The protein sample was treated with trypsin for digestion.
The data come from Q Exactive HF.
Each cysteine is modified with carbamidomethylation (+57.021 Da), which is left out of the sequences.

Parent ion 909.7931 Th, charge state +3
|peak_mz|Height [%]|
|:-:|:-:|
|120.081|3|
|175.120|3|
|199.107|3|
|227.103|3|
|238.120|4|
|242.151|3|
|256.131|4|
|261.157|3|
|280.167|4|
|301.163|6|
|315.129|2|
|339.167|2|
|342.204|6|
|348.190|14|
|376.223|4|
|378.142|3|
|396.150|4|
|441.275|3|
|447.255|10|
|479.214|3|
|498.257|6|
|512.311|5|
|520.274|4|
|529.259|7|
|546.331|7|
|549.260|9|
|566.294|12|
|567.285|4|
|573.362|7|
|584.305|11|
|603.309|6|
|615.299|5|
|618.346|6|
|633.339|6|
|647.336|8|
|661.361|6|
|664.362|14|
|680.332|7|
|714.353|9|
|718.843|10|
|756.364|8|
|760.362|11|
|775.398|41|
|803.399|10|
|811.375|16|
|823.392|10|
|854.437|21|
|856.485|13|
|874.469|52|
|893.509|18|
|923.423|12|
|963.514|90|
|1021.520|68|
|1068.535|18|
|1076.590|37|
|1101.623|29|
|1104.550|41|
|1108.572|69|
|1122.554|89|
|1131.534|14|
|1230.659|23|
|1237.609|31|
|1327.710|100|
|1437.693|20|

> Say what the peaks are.
120.081  imm. F
199.107  int(TP)
238.120  int(PAS-H2O)
256.131  int(PAS)
261.157  y3
348.190  y4
447.255  y5
498.257  int(PASLE)
520.274  b4
546.331  y6
661.361  y7
680.332  b13-H2O²⁺
775.398  y8
803.399  y16²⁺
811.375  b7
874.469  y9
1021.520  b9
1104.550  y22²⁺
1108.572  y11
1122.554  b10
1237.609  y12
1437.693  y14

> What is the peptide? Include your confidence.
KYEVM(+15.99)SGPLTPASLESFVNDVVSGGK
How sure: high

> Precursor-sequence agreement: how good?
Using the theoretical m/z of 909.7897, one obtains an error of +3.7 ppm.

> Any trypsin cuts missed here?
1, after K1.

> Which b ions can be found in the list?
b4, b7, b9 and b10.